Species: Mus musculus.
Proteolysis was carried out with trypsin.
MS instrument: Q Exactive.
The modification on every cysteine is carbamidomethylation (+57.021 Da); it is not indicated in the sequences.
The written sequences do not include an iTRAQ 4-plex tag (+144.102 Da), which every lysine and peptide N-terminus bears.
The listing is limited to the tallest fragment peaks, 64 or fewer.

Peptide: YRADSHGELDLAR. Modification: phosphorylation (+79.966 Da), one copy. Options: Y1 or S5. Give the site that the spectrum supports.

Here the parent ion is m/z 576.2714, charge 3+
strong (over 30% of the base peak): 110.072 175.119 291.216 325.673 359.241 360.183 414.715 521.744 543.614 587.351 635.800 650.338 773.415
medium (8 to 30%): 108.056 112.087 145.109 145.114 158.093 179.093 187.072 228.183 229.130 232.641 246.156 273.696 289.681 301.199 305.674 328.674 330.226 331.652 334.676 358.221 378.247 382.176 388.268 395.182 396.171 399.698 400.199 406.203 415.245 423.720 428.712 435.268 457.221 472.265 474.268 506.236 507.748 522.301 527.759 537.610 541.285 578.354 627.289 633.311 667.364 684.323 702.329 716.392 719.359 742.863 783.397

The signal assigned to b2(2+) at 232.641, b4(2+) at 325.673 and b4 at 650.338 is compatible with S5 and not with Y1. The site of modification is S5; the peptide is YRADS[Phospho]HGELDLAR.

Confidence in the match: 0.99
Annotated peaks:
imm. H 110.072
imm. R-17 112.087
tag ion 145.109
y1-17 158.093
y1 175.119
int AD 187.072
y2-17 229.130
b2(2+) 232.641
y2 246.156
b4(2+) 325.673
y3 359.241
b5-98(2+) 360.183
b6-98(2+) 428.712
b7-98(2+) 457.221
y4 474.268
b8-98(2+) 521.744
precursor-98(3+) 543.614
y5 587.351
b4-17 633.311
b10-98(2+) 635.800
b4 650.338
y6 716.392
b5-98 719.359
y7 773.415